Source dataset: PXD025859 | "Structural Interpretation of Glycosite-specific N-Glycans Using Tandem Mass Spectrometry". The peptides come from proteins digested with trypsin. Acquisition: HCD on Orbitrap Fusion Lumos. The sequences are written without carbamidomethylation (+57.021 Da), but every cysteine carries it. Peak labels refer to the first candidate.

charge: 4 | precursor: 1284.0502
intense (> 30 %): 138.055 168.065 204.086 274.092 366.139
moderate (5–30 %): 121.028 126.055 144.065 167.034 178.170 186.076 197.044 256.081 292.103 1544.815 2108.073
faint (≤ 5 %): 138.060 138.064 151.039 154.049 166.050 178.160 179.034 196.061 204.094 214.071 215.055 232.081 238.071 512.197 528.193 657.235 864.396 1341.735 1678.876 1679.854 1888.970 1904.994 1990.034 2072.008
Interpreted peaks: nothing assigned
Shortlist: no reliable match
Precursor neutral mass: 5132.172 Da